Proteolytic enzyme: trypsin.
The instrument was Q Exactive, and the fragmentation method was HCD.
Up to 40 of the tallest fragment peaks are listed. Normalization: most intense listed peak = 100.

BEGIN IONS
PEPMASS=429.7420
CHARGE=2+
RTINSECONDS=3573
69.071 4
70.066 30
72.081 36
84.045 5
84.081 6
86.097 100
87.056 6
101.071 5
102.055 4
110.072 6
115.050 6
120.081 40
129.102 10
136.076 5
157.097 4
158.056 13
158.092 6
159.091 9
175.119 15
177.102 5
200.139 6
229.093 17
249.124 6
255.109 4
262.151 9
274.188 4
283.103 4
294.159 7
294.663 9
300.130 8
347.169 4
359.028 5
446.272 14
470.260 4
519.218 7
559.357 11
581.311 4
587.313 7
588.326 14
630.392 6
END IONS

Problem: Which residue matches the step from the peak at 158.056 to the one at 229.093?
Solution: Observed difference: 71.037. Matching residue: alanine (A). Residue mass: 71.037.

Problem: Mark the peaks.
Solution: Imm-L/I = 86.10 | Imm-V = 72.08 | b2 = 229.09 | y1 = 175.12 | y4 = 446.27 | b1 = 158.06 | y5 = 559.36 | b3 = 300.13 | y6 = 630.39 | Imm-N = 87.06 | y1-NH3 = 158.09 | b3-NH3 = 283.10

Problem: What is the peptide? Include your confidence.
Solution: (carb)-NAAIAVTR (fairly confident, 85%)

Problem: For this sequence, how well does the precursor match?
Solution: Against the calculated m/z of 429.7432, the error is -2.9 ppm.

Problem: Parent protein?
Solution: Uncharacterized protein (NEMVEDRAFT_v1g246312, A7SN52), residues 316 to 323; the same sequence is also encoded elsewhere (other genes: 1).

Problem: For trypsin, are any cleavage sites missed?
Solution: It has none.

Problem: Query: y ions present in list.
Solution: y1, y4, y5 and y6.